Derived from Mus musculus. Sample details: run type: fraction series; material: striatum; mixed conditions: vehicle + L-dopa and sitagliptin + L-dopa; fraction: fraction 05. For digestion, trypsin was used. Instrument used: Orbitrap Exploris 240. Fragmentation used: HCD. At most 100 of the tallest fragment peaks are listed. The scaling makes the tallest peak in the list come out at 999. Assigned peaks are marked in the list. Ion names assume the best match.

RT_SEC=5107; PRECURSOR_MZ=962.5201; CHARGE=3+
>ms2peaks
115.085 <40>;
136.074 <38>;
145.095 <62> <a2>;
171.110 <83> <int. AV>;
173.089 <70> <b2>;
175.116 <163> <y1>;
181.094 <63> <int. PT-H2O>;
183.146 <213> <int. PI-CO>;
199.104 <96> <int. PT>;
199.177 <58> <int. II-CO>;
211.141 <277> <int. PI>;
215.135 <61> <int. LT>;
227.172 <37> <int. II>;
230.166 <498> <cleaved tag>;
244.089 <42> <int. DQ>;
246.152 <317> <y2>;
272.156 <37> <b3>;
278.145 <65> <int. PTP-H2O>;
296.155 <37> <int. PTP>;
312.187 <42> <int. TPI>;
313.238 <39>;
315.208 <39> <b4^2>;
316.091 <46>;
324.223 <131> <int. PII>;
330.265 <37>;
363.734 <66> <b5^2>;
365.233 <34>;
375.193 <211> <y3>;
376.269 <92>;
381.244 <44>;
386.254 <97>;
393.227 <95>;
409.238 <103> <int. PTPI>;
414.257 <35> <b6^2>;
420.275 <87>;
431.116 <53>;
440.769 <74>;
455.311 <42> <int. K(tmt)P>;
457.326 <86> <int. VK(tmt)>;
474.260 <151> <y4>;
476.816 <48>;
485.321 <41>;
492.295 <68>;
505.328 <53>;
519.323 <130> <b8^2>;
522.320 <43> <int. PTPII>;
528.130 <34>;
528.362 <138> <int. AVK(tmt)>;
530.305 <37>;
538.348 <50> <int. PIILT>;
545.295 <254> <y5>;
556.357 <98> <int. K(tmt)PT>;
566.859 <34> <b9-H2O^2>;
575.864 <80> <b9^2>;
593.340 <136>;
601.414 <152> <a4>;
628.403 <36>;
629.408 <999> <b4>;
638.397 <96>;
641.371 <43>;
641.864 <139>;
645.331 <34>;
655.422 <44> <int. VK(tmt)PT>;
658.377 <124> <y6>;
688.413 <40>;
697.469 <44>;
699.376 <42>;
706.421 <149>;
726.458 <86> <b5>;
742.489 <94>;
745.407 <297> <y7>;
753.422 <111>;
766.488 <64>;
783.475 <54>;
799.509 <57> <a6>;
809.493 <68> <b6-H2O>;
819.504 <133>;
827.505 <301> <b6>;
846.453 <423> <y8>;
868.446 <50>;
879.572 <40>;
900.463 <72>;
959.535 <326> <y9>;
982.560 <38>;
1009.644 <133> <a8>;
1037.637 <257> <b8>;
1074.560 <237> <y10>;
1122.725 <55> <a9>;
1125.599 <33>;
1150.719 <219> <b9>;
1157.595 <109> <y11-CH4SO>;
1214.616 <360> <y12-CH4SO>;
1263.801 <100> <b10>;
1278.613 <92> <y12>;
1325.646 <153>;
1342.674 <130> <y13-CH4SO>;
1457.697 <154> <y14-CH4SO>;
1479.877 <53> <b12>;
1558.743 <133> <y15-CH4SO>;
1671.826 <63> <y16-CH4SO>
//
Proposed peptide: TAVK(tmt)PTPIILTDQGM(ox)DLTSLAVEAR
Estimated confidence: almost certain
Also possible: none
Formula: C123[13C]4H218N31[15N]O41S | Matched intensity: 77% | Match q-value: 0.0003 | Measured neutral mass: 2884.538 Da